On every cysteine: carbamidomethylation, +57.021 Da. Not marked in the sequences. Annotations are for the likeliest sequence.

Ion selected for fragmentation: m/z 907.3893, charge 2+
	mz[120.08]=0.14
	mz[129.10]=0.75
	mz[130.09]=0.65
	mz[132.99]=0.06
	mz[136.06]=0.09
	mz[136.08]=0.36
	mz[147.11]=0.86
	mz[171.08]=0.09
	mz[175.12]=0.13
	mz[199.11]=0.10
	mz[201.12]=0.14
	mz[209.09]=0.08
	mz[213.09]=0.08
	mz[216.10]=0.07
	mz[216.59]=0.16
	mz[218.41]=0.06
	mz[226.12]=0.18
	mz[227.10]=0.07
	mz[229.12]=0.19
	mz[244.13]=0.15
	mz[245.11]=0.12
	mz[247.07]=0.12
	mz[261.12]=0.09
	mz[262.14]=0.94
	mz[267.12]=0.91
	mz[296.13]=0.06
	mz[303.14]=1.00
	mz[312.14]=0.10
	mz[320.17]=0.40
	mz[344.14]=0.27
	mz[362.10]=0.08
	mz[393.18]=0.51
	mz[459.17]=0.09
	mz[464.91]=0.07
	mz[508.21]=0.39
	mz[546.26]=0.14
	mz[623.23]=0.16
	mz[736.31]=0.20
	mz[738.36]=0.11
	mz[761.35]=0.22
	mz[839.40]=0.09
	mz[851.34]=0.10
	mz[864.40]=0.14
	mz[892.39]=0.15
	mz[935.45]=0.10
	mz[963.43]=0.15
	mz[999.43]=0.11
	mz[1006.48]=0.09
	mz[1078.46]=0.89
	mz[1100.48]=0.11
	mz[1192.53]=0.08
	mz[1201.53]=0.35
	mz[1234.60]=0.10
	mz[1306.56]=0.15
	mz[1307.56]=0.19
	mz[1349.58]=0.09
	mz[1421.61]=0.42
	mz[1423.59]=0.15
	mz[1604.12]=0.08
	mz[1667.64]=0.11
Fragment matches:
mz,ion
129.10,y1-H2O
130.09,y1-NH3
136.08,immonium Y
147.11,y1
199.11,internal PE-CO
201.12,internal DL-CO
209.09,internal PE-H2O
216.10,internal TN
227.10,internal PE
229.12,internal DL
244.13,y2-H2O
245.11,y2-NH3
247.07,internal DM
262.14,y2
303.14,b2-NH3
320.17,b2
344.14,internal DLD
393.18,y3
459.17,internal DLDD
508.21,y4
546.26,b4
623.23,y5
736.31,y6
761.35,b6
851.34,y7
864.40,a7
892.39,b7
963.43,b8
1078.46,b9
1306.56,b11
1307.56,b11 M+1
1421.61,b12
1667.64,b14
Putative IDs:
#1 YRPETNMADLDDMDK [99%]
Monoisotopic mass: 1812.7658 Da
Mass error: -1.0 ppm
Backbone bonds with an ion: 11 of 14
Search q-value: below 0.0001
Protein match: Lysine--tRNA ligase (lysS, B4F0M6)
Taxon: Proteus mirabilis
Observed mass: 1812.764 Da

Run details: Species listed for the study: Candida albicans and Proteus mirabilis HI4320. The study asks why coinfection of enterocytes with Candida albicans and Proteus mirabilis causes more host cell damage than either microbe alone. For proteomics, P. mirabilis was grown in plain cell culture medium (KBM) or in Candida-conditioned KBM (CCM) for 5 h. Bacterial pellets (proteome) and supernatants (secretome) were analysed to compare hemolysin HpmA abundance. Experimental condition: strain: HI4320; medium: KBM cell culture medium; treatment: none (unconditioned medium); time: 5 h. enzyme=trypsin. Acquisition was done on Q Exactive HF.